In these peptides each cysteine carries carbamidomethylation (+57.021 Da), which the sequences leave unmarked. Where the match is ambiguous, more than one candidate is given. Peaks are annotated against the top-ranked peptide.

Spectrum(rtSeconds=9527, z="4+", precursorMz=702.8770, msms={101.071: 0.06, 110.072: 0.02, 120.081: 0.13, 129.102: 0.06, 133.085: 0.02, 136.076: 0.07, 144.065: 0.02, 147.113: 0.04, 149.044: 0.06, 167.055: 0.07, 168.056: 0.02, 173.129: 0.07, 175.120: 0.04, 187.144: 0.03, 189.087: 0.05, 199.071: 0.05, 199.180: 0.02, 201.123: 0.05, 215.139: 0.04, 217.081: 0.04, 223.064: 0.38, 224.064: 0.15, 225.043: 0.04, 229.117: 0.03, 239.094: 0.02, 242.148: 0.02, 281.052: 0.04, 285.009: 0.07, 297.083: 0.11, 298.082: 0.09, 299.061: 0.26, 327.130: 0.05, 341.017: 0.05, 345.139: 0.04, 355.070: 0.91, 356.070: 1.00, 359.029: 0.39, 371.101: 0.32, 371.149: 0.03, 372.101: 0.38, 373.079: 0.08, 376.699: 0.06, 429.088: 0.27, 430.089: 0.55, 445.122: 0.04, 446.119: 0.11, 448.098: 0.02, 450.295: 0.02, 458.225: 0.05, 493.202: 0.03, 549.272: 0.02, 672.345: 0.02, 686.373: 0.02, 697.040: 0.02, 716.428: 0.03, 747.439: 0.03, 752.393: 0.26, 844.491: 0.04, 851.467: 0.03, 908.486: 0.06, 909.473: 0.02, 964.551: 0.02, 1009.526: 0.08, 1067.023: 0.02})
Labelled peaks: {"101.071": "Q immonium", "110.072": "H immonium", "129.102": "y(1)-H2O", "147.113": "y(1)", "189.087": "a(2)", "199.071": "b(2)-H2O", "217.081": "b(2)", "327.130": "b(3)-H2O", "345.139": "b(3)", "376.699": "y(6)(2+)", "458.225": "b(4)", "672.345": "b(6)", "752.393": "y(6)", "851.467": "y(7)", "908.486": "y(8)", "1009.526": "y(9)"}
Shortlist:
#1 DTQLITVDEKLDITTLTGVPEEHIK, 90%
Mods: none | Mass error: -0.5 ppm | Matched intensity: 13% | Cleavages seen: 9 of 24 | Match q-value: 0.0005 | From protein: NADH dehydrogenase [ubiquinone] iron-sulfur protein 4, mitochondrial (Ndufs4, Q9CXZ1) | Observed mass: 2807.479 Da | Order taken from the database: D1-T2, I5-T6, V7-L16, P20-I24

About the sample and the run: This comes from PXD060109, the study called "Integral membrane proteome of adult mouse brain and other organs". Organism of origin: Mus musculus. Experimental condition: genotype: wild type; material: kidney; extract: integral membrane fraction (carbonate-extracted); time: adult. Protein digestion was performed with trypsin.